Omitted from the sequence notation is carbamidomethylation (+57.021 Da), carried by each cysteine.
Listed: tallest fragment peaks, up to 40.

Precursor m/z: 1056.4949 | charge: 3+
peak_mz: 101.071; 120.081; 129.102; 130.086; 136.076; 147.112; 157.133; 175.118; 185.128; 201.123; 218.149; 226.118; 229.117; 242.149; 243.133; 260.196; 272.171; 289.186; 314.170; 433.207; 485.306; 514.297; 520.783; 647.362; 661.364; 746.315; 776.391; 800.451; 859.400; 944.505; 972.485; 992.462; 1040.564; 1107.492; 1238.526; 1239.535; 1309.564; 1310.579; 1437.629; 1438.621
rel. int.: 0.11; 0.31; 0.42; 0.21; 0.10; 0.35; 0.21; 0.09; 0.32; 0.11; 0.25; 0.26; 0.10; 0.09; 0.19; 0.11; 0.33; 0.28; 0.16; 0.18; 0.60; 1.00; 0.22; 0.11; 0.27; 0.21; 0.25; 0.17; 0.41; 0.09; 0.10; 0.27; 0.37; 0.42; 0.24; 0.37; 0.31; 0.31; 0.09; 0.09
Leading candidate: ALESSEELLETANQTLQAMDSEDFPQAAK picked at isotope +1
Estimated confidence: 85%
Mods: none | Elemental formula: C133H212N34O53S | Calculated monoisotopic mass: 3165.4660 Da | Bond coverage: 16 of 28 | Neutral mass: 3166.463 Da (M+1 peak) | Order not fixed by the main ion series: A1-L2, S4-E7, E10-L16, S21-E22, P25-Q26
Ion assignments:
147.112,y1+
218.149,y2+
289.186,y3+
514.297,y5+
661.364,y6+
776.391,y7+
992.462,y9+
1107.492,y10+
1238.526,y11+
1309.564,y12+
1437.629,y13+
185.128,b2+
314.170,b3+
746.315,b7+
859.400,b8+
972.485,b9+
129.102,y1-H2O+
130.086,y1-NH3+
201.123,y2-NH3+
157.133,a2+
226.118,internal PQ
242.149,internal LQ
243.133,internal LE
101.071,imm Q
120.081,imm F
1239.535,y11+ isotope
1310.579,y12+ isotope
1438.621,y13+ isotope

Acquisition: The sample is from Homo sapiens. Sample conditions: method: strong cation exchange fractionation; extract: strong cation exchange peptide fraction; fraction: SCX fraction 4. Digest: trypsin. Spectra were acquired by HCD fragmentation.